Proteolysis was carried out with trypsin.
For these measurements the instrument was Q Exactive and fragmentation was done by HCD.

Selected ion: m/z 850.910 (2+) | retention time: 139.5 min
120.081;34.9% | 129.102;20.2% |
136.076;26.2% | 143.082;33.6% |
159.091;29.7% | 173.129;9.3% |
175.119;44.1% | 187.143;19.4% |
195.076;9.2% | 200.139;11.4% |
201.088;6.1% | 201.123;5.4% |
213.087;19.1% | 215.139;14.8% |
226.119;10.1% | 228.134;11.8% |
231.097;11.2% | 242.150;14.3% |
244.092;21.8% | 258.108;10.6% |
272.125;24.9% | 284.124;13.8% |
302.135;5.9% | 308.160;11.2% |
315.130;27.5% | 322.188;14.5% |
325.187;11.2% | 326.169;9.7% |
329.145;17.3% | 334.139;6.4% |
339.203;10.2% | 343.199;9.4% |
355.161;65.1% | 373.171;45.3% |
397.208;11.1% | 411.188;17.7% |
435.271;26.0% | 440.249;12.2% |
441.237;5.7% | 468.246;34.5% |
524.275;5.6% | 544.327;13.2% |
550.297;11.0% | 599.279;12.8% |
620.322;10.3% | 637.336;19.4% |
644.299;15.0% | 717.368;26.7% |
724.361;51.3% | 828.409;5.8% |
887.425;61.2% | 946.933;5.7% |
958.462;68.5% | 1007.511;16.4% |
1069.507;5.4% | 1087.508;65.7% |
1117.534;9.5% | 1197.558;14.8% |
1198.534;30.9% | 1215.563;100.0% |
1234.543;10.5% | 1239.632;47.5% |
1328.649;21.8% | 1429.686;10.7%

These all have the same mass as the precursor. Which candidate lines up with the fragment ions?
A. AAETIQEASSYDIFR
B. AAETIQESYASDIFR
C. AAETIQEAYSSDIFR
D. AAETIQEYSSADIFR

Candidate C.

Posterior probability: 99%
Interpreted peaks:
mz,ion
120.081,F immonium
136.076,Y immonium
143.082,b2
175.119,y1
187.143,int. TI-CO
201.088,int. AE
213.087,int. ET-H2O
215.139,int. TI
231.097,int. ET
242.150,int. IQ
258.108,int. QE
272.125,b3
284.124,int. AET-H2O
302.135,int. AET
322.188,y2
325.187,int. TIQ-H2O
329.145,int. QEA
343.199,int. TIQ
355.161,b4-H2O
373.171,b4
435.271,y3
468.246,b5-H2O
550.297,y4
599.279,y10-H2O++
637.336,y5
724.361,y6
887.425,y7
958.462,y8
1087.508,y9
1197.558,y10-H2O
1198.534,y10-NH3
1215.563,y10
1328.649,y11
1429.686,y12